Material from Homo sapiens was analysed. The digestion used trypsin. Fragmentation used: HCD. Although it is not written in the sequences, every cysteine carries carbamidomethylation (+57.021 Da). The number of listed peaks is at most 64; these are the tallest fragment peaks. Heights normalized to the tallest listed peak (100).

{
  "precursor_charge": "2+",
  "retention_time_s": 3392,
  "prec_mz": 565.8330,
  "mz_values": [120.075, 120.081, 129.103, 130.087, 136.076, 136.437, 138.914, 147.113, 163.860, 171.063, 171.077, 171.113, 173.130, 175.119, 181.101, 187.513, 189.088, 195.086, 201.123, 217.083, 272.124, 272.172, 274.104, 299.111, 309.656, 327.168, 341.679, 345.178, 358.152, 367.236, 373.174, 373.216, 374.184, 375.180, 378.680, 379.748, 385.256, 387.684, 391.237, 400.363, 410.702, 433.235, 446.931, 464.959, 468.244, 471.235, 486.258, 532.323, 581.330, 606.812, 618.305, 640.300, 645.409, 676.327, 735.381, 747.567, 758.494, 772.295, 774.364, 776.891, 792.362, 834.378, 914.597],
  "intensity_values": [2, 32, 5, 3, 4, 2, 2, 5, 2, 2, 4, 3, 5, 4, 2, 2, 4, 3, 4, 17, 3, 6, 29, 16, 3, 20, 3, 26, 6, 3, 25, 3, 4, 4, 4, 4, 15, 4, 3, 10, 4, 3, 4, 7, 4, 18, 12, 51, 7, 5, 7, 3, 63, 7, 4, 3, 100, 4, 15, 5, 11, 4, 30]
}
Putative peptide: TN[Deamidated]GVLLFIPR [99%]
Modified residues: deamidation on N2
Molecular formula: C53H87N13O14
Theoretical neutral mass: 1129.6495 Da
Precursor mass error: +1.7 ppm
Intensity explained: 60%
Bonds covered: 8 of 9
Protein match: DIS3-like exonuclease 1 (DIS3L, Q8TF46)
Fragment ions: 120.081 (immonium F) | 175.119 (y1) | 189.088 (a2) | 217.083 (b2) | 272.124 (int(N[Deamidated]GV)) | 272.172 (y2) | 274.104 (b3) | 345.178 (a4) | 373.174 (b4) | 379.748 (y6^2) | 385.256 (y3) | 468.244 (b5-H2O) | 486.258 (b5) | 532.323 (y4) | 581.330 (b6-H2O) | 645.409 (y5) | 758.494 (y6)